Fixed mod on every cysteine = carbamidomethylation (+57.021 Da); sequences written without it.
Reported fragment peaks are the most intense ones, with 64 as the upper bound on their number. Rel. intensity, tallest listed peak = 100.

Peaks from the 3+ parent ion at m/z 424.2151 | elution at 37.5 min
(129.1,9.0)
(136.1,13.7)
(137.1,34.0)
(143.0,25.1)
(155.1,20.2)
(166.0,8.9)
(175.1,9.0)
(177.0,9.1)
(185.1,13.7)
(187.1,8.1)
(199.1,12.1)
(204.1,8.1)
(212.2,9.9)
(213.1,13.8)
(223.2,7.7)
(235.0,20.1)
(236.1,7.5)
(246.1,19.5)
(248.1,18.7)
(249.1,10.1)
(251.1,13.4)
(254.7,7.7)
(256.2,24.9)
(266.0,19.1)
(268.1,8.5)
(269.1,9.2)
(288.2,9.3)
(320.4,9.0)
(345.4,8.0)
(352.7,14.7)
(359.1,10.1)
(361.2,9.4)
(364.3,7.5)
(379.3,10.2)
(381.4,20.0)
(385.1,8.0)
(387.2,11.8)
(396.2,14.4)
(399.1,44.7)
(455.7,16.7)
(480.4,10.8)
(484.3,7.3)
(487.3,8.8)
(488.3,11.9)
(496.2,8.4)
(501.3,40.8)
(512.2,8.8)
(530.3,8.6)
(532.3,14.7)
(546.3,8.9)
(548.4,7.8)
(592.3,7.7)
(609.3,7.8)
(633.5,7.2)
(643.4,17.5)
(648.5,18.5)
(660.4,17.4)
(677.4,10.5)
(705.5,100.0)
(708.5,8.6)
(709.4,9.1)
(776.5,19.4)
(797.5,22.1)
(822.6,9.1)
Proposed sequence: SCLLHQFTEK[+8.0142]
Match confidence: very strong
Mods: a heavy SILAC label on K10; Molecular formula: C49[13C]6H87N13[15N]2O17S; Precursor error: -2.5 ppm; Share of listed intensity explained: 23%; Backbone bonds with an ion: 8 of 9; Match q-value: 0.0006; Protein: Ras-related protein Rab-14 (RAB14, P61106); Taxon: Homo sapiens
Annotation: 137.1: y1-H2O; 155.1: y1; 248.1: b2; 361.2: b3; 385.1: y3; 399.1: y6++; 455.7: y7++; 512.2: y8++; 532.3: y4; 592.3: y9++; 660.4: y5; 797.5: y6

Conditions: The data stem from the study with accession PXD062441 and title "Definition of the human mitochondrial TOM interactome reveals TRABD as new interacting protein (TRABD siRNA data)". Sample: Homo sapiens. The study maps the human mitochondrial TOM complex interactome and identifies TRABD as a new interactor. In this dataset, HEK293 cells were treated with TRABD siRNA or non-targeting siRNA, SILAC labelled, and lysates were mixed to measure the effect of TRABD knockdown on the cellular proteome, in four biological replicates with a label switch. Recorded for this sample: strain: HEK293 Flp-In T-REx; material: whole cell lysate; medium: SILAC DMEM high glucose with 10% dialyzed FBS; time: 72 h after siRNA transfection; silac mix: TRABD siRNA versus non-targeting siRNA. Enzyme used for proteolysis: trypsin. These are HCD spectra acquired on Orbitrap Ascend. Fragment tolerance: 0.5 m/z.